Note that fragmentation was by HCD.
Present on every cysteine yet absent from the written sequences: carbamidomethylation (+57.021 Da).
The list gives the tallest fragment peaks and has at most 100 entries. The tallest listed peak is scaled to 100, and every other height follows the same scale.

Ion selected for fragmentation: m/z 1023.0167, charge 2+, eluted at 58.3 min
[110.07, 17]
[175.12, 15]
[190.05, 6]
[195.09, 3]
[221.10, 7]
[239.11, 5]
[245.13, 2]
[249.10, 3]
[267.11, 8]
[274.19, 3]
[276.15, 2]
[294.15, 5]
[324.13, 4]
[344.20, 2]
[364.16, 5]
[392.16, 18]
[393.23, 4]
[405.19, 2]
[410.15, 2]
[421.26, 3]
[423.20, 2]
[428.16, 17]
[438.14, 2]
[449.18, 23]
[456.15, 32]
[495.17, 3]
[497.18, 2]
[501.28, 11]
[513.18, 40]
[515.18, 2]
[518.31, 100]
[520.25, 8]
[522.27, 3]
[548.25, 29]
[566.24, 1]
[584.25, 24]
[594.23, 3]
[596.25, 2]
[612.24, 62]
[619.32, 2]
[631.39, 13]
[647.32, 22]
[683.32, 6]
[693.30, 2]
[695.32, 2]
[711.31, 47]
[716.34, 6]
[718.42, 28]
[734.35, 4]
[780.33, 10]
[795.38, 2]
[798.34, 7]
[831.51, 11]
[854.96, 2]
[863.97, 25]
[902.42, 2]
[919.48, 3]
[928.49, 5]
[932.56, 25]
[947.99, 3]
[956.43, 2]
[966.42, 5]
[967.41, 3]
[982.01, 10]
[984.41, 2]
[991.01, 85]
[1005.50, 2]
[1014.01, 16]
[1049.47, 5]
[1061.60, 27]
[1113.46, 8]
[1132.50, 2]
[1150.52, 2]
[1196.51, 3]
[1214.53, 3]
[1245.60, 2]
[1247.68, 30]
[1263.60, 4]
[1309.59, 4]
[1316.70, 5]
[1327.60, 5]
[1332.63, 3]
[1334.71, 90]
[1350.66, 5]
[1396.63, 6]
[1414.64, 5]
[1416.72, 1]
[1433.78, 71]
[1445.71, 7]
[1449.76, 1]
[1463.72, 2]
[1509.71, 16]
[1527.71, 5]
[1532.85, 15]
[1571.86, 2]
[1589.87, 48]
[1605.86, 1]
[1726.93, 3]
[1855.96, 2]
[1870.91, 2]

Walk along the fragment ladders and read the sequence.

Converting the precursor at m/z 1023.0167 (2+) to neutral mass gives 2044.019 Da.

y fragments, read from the C-terminus, starting with one water and one proton (19.018):
y1 175.12: +156.10 = R
y2 274.19: +99.07 = V
y3 421.26: +147.07 = F
y4 518.31: +97.05 = P
y5 631.39: +113.08 = L/I
y6 718.42: +87.03 = S
y7 831.51: +113.09 = L/I
y8 932.56: +101.05 = T
y9 1061.60: +129.04 = E
y10 1247.68: +186.08 = W
y11 1334.71: +87.03 = S
y12 1433.78: +99.07 = V
y13 1532.85: +99.07 = V
y14 1589.87: +57.02 = G
y15 1726.93: +137.06 = H
y16 1855.96: +129.03 = E
Intact peptide (MH+) less the final y ion: 189.07 = M(+15.99) with the terminal +42.01

b-ion series, N-terminus onward, starting at 1.007 (a proton):
b1 190.05: +189.04 = M(+15.99) with the terminal +42.01
b3 456.15: +266.10 = a gap that could be E + H
b4 513.18: +57.03 = G
b5 612.24: +99.06 = V
b6 711.31: +99.07 = V
b7 798.34: +87.03 = S
b9 1113.46: +315.12 = a gap that could be E + W
b11 1327.60: +214.14 = a gap that could be L/I + T
b12 1414.64: +87.04 = S
b13 1527.71: +113.07 = L/I
b? 1870.91: +343.20 = unidentified residues
From the last b ion to the whole peptide (MH+, less water): 156.11 = R

matched_peptide = [Acetyl]-M[Oxidation]EHGVVSWETLSIPFVR; calculated_mass = 2044.009 Da. These steps cannot tell L from I.

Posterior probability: 0.99
Fragment assignments: 110.07: H immonium | 175.12: y1 | 190.05: b1 | 195.09: internal HG | 239.11: internal EH-CO | 245.13: internal PF | 249.10: internal EH-H2O | 267.11: internal EH | 274.19: y2 | 294.15: internal HGV | 324.13: internal EHG | 344.20: internal PFV | 392.16: b3-CH4SO | 393.23: internal HGVV | 421.26: y3 | 423.20: internal EHGV | 428.16: a3 | 438.14: b3-H2O | 449.18: b4-CH4SO | 456.15: b3 | 495.17: b4-H2O | 501.28: y4-NH3 | 513.18: b4 | 518.31: y4 | 548.25: b5-CH4SO | 584.25: a5 | 594.23: b5-H2O | 612.24: b5 | 631.39: y5 | 647.32: b6-CH4SO | 683.32: a6 | 693.30: b6-H2O | 711.31: b6 | 718.42: y6 | 734.35: b7-CH4SO | 780.33: b7-H2O | 798.34: b7 | 831.51: y7 | 854.96: y15-H2O^2 | 863.97: y15^2 | 919.48: y16-H2O^2 | 928.49: y16^2 | 932.56: y8 | 966.42: b8-H2O | 991.01: parent-CH4SO^2 | 1014.01: parent-H2O^2 | 1049.47: b9-CH4SO | 1061.60: y9 | 1113.46: b9 | 1150.52: b10-CH4SO | 1196.51: b10-H2O | 1247.68: y10 | 1263.60: b11-CH4SO | 1309.59: b11-H2O | 1316.70: y11-H2O | 1327.60: b11 | 1334.71: y11 | 1396.63: b12-H2O | 1414.64: b12 | 1433.78: y12 | 1463.72: b13-CH4SO | 1509.71: b13-H2O | 1527.71: b13 | 1532.85: y13 | 1571.86: y14-H2O | 1589.87: y14 | 1726.93: y15 | 1855.96: y16 | 1870.91: b16